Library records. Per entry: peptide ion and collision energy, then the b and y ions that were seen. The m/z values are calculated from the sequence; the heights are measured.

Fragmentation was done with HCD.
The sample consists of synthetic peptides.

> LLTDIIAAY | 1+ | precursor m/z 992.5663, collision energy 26
* 227.175|8.0 = b2
* 253.118|3.0 = y2
* 324.155|2.0 = y3
* 328.223|3.0 = b3
* 437.239|5.0 = y4
* 443.250|67.0 = b4
* 550.324|2.0 = y5
* 556.334|100.0 = b5
* 669.418|36.0 = b6
* 740.455|33.0 = b7
* 811.492|27.0 = b8

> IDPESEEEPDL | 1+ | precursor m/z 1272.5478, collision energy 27
* 229.118|1.0 = b2
* 247.129|5.0 = y2
* 326.171|2.0 = b3
* 344.182|35.0 = y3
* 455.214|9.0 = b4
* 473.224|7.0 = y4
* 542.246|6.0 = b5
* 602.267|2.0 = y5
* 671.288|17.0 = b6
* 731.309|1.0 = y6
* 800.331|36.0 = b7
* 818.341|4.0 = y7
* 929.373|100.0 = b8
* 1026.426|9.0 = b9
* 1044.437|30.0 = y9
* 1141.453|2.0 = b10

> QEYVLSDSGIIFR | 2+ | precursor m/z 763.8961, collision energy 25
* 175.119|4.0 = y1
* 258.108|29.0 = b2
* 322.187|10.0 = y2
* 421.172|29.0 = b3
* 435.271|11.0 = y3
* 504.280|1.0 = y9++
* 520.240|18.0 = b4
* 548.355|2.0 = y4
* 553.814|1.0 = y10++
* 605.377|7.0 = y5
* 633.324|7.0 = b5
* 635.346|3.0 = y11++
* 692.409|19.0 = y6
* 720.356|1.0 = b6
* 807.436|25.0 = y7
* 835.383|2.0 = b7
* 894.468|97.0 = y8
* 1007.552|100.0 = y9
* 1092.521|1.0 = b10
* 1106.620|35.0 = y10
* 1269.684|41.0 = y11
* 1398.726|3.0 = y12

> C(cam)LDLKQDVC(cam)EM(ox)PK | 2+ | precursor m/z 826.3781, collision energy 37
* 147.113|11.0 = y1
* 244.166|54.0 = y2
* 274.122|36.0 = b2
* 389.149|100.0 = b3
* 391.201|9.0 = y3
* 502.233|4.0 = b4
* 520.244|3.0 = y4
* 680.274|9.0 = y5
* 758.387|3.0 = b6
* 779.343|4.0 = y6
* 873.413|5.0 = b7
* 894.370|3.0 = y7
* 972.482|3.0 = b8
* 1022.428|9.0 = y8
* 1150.523|4.0 = y9

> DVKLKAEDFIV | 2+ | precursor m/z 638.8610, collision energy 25
* 118.086|5.0 = y1
* 215.103|17.0 = b2
* 231.170|19.0 = y2
* 343.198|4.0 = b3
* 378.239|2.0 = y3
* 450.245|3.0 = b8++
* 456.282|11.0 = b4
* 523.779|53.0 = b9++
* 531.813|20.0 = y9++
* 580.322|100.0 = b10++
* 581.348|17.0 = y10++
* 584.377|6.0 = b5
* 655.414|3.0 = b6
* 784.456|6.0 = b7
* 821.440|6.0 = y7
* 899.483|8.0 = b8
* 934.524|8.0 = y8
* 1046.552|34.0 = b9
* 1062.619|4.0 = y9
* 1159.636|6.0 = b10